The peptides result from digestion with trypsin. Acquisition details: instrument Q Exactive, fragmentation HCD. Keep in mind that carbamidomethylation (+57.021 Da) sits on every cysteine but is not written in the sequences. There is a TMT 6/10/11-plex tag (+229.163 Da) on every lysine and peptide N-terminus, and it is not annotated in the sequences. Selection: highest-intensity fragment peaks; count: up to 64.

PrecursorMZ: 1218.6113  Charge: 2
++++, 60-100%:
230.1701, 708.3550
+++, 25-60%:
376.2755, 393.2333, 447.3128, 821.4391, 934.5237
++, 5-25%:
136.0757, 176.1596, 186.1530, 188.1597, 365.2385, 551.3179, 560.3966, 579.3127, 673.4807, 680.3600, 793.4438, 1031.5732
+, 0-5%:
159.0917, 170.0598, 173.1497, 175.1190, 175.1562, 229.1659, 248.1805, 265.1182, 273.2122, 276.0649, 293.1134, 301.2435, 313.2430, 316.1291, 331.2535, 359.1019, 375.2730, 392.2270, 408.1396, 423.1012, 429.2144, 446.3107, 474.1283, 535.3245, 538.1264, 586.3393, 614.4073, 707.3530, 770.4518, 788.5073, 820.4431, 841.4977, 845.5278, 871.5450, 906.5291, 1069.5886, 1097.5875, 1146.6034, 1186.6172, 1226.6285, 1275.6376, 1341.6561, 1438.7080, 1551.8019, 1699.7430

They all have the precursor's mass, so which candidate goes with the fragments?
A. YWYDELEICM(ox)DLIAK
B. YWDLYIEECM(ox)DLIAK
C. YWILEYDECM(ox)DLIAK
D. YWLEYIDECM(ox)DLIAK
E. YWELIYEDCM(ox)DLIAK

YWELIYEDCM(ox)DLIAK, candidate E. Count of matched b and y ions: 8 for A, 8 for B, 10 for C, 10 for D and 13 for E.

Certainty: 0.99
Peak labels: 376.2755 = y(1)+; 447.3128 = y(2)+; 560.3966 = y(3)+; 673.4807 = y(4)+; 788.5073 = y(5)+; 393.2333 = b(1)+; 579.3127 = b(2)+; 708.3550 = b(3)+; 821.4391 = b(4)+; 934.5237 = b(5)+; 1097.5875 = b(6)+; 1226.6285 = b(7)+; 1341.6561 = b(8)+; 871.5450 = y(6)-CH4SO+; 1031.5732 = y(7)-CH4SO+; 1146.6034 = y(8)-CH4SO+; 1275.6376 = y(9)-CH4SO+; 1438.7080 = y(10)-CH4SO+; 1551.8019 = y(11)-CH4SO+; 1699.7430 = b(11)-CH4SO+; 365.2385 = a(1)+; 551.3179 = a(2)+; 680.3600 = a(3)+; 793.4438 = a(4)+; 906.5291 = a(5)+; 1069.5886 = a(6)+; 1186.6172 = precursor-CH4SO++; 265.1182 = int YE-CO; 276.0649 = int DC; 293.1134 = int YE; 316.1291 = int WE; 408.1396 = int YED; 423.1012 = int DCM(ox); 429.2144 = int WEL; 538.1264 = int DCM(ox)D; 136.0757 = Y immonium; 159.0917 = W immonium; 230.1701 = tag ion